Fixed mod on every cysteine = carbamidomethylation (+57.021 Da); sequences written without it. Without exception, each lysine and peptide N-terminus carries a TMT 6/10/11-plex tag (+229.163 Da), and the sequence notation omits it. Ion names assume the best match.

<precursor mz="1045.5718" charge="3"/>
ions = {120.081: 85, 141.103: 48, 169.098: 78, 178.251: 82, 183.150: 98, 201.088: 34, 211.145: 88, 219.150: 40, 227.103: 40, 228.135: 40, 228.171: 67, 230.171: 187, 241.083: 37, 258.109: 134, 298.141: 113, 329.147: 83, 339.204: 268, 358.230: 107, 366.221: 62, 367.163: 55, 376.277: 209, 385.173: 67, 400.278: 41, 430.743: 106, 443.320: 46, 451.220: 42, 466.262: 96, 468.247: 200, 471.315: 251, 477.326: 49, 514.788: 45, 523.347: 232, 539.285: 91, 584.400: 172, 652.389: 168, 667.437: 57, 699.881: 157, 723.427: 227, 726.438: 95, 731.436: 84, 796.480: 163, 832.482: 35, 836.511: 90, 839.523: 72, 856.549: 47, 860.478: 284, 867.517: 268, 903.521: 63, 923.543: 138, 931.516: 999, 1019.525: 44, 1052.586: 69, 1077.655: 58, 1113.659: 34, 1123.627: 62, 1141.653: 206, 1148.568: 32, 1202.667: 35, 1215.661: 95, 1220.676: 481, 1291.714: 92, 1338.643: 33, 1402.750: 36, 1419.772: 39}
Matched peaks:
  376.28 y1
  523.35 y2
  652.39 y3
  723.43 y4
  836.51 y5
  923.54 y6
  1052.59 y7
  1123.63 y8
  1220.68 y9
  1291.71 y10
  1419.77 y11
  358.23 b1
  471.32 b2
  584.40 b3
  731.44 b4
  860.48 b5
  931.52 b6
  1141.65 b8
  1202.67 y9-H2O
  1402.75 y11-NH3
  667.44 b4-CH4SO
  796.48 b5-CH4SO
  867.52 b6-CH4SO
  1077.66 b8-CH4SO
  443.32 a2
  832.48 a5
  903.52 a6
  1113.66 a8
  141.10 int(AP-CO)
  169.10 int(AP)
  183.15 int(PL-CO)
  201.09 int(EA)
  211.15 int(PL)
  228.14 int(VQ)
  258.11 int(QE)
  298.14 int(EAP)
  329.15 int(QEA)
  339.20 int(PLQ)
  385.17 int(PAES)
  468.25 int(PLQE)
  539.29 int(PLQEA)
  120.08 F immonium
  230.17 tag ion
Best candidate: QILM[Oxidation]EAPLQEAFVQAPAESLAEFK
Est. probability: 99%
PTMs: oxidation on M4 | Elemental formula: C137[13C]8H230N30[15N]2O42S | Error: +5.1 ppm | Matched intensity: 83% | Bonds covered: 18 of 23 | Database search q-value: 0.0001 | Neutral mass: 3133.694 Da | Residues whose order the peaks leave open: P7-L8, Q9-V13

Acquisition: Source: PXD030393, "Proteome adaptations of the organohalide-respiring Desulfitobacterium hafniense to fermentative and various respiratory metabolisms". The specimen is from Desulfitobacterium hafniense DCB-2. Experimental condition: strain: DCB-2; material: cells; extract: OFF-Gel peptide fraction; fraction: 01. The sample was digested using trypsin. Acquired on Orbitrap Fusion Lumos with HCD.